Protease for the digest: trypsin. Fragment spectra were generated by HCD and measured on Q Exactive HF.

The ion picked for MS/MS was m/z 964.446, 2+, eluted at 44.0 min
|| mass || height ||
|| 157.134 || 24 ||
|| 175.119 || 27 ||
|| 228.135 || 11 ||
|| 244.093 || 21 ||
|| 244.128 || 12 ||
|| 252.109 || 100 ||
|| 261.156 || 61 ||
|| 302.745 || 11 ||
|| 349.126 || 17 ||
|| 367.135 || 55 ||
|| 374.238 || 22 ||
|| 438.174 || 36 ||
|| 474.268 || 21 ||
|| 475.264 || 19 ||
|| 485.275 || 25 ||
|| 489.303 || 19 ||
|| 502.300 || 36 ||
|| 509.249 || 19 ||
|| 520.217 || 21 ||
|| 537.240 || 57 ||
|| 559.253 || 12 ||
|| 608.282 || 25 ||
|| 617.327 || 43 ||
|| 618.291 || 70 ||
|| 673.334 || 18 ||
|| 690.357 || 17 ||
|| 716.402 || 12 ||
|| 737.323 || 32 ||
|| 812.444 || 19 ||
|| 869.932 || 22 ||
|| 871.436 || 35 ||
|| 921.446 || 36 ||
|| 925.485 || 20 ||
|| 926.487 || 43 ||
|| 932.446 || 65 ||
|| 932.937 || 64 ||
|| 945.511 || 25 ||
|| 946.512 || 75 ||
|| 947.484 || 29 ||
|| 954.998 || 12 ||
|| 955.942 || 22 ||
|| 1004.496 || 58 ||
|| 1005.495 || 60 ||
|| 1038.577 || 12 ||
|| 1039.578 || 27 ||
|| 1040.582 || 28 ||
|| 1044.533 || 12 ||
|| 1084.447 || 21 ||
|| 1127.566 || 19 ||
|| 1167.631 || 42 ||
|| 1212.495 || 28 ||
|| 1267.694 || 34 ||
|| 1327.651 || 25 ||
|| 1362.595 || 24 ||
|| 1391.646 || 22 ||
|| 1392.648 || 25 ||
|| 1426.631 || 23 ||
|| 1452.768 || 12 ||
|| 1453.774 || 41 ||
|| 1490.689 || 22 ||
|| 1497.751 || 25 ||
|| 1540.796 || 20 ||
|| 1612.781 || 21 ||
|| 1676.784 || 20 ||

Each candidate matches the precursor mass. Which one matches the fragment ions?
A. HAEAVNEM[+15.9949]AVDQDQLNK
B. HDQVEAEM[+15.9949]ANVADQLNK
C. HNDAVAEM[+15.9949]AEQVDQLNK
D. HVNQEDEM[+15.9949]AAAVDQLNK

C, that is, HNDAVAEM[+15.9949]AEQVDQLNK.

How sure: 99%
Identified fragments: y2 261.156, y3 374.238, y4 502.300, y5 617.327, y6 716.402, y9 1044.533, y12 1391.646, y15 1676.784, b2 252.109, b3 367.135, b4 438.174, b5 537.240, b6 608.282, b7 737.323, b10 1084.447, b11 1212.495, y2-NH3 244.128, y4-NH3 485.275, y10-CH4SO 1127.566, y12-CH4SO 1327.651, y14-CH4SO 1497.751, y15-CH4SO 1612.781, b3-H2O 349.126, b5-NH3 520.217, b13-CH4SO 1362.595, a5 509.249, prec-CH4SO++ 932.446, prec-NH3++ 955.942, y12 iso1 1392.648